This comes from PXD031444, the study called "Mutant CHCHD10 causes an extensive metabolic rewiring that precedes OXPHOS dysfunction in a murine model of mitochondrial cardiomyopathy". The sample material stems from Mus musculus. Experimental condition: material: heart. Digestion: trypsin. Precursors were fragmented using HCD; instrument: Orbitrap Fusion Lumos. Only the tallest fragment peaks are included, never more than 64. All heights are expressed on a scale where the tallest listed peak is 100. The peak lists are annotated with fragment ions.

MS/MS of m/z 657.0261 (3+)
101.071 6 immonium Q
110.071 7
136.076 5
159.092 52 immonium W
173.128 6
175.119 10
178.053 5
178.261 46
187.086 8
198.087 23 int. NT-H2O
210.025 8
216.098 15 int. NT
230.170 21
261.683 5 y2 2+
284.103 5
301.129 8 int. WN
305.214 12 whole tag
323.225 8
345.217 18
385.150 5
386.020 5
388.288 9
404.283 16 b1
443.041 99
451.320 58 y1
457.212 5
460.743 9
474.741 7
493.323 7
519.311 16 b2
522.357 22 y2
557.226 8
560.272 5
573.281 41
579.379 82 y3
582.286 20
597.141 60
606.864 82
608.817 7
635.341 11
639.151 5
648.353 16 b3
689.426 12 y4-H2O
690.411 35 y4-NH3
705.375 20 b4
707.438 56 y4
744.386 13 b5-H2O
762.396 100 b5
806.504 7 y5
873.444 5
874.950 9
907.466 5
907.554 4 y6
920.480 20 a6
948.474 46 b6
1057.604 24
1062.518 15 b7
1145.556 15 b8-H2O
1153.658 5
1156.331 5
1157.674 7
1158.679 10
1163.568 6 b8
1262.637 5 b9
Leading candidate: [TMTpro]-VDEGGWNTVQGAK[TMTpro]
Match probability: 0.99
Mods: a TMTpro tag on the N-terminus and a TMTpro tag on K13; Elemental formula: C74[13C]14H139N19[15N]4O27; Bond coverage: 12 of 12; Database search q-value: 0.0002; From protein: Eukaryotic translation initiation factor 4 gamma 3 (Eif4g3, Q80XI3); Organism: Mus musculus; Residues the ladder does not order: none